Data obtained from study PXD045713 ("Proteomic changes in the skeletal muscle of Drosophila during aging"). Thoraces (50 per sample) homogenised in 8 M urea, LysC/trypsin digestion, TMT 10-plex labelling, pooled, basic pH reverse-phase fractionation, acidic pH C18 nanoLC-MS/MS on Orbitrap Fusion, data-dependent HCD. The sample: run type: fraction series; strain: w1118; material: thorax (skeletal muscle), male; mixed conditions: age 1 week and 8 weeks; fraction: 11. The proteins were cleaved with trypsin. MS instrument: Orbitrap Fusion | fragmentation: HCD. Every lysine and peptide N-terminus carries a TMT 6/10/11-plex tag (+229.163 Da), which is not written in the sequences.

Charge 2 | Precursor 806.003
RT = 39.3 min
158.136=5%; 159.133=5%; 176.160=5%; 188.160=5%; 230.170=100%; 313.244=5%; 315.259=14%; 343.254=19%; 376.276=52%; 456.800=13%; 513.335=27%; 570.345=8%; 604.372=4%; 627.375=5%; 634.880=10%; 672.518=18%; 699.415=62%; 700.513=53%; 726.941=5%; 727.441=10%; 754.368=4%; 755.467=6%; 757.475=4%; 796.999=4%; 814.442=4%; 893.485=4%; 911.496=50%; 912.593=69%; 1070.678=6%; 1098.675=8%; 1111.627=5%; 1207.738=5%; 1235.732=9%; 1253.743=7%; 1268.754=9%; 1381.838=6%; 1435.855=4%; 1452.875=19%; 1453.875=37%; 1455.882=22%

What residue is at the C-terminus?
Lysine (K)

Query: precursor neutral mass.
1609.991 Da; that is (m/z − 1.00728) times 2.

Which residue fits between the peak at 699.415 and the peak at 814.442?
The two peaks differ by 115.027; this matches aspartate (D), residue mass 115.027.

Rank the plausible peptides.
IKPDWHK
Assignment confidence: confident, 99%

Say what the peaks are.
{"230.170": "whole tag", "315.259": "a1", "343.254": "b1", "376.276": "y1", "456.800": "b4^2", "513.335": "y2", "570.345": "int(KPD)", "634.880": "y6^2", "672.518": "a2", "699.415": "y3", "700.513": "b2", "796.999": "p-H2O^2", "814.442": "y4", "893.485": "y5-H2O", "911.496": "y5", "912.593": "b4", "1070.678": "a5", "1098.675": "b5", "1207.738": "a6", "1235.732": "b6", "1268.754": "y6"}

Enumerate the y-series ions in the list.
y1, y2, y3, y4, y5 and y6.